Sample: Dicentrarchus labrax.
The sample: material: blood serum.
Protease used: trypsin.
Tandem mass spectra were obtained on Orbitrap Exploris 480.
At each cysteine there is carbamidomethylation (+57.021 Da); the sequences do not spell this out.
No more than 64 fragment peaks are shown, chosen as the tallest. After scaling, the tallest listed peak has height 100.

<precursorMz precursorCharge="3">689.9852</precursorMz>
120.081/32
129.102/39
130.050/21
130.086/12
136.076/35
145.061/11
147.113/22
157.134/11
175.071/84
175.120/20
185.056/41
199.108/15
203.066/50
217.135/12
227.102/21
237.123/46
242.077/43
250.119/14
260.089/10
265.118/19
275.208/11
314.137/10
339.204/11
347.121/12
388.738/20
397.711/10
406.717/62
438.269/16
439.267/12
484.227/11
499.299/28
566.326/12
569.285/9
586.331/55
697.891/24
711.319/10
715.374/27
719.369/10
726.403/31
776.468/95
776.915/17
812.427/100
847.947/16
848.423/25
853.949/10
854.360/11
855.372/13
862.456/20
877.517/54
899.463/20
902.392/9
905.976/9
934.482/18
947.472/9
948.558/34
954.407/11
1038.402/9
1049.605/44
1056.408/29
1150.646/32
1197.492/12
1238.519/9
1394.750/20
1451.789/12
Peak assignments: y1 +R = 175.12, y4 +PQV = 499.30, y5 +S = 586.33, y6 +E = 715.37, y7 +P = 812.43, y7^2+ = 406.72, y8 +S = 899.46, b2 +TY = 265.12, b8 = 1056.41, y7-H2O^2+ = 397.71, b8-H2O = 1038.40, b10-H2O = 1238.52, a2 = 237.12, internal SPE = 314.14, immonium F = 120.08, immonium Y = 136.08
Peptide: TYFSHW(diox)SDLSPESPQVR [0.85]; none of these [0.15]
Calculated monoisotopic mass: 2066.9334 Da
Precursor error: +0.2 ppm
Matched intensity: 32%
Bond coverage: 8 of 16
Organism: Dicentrarchus labrax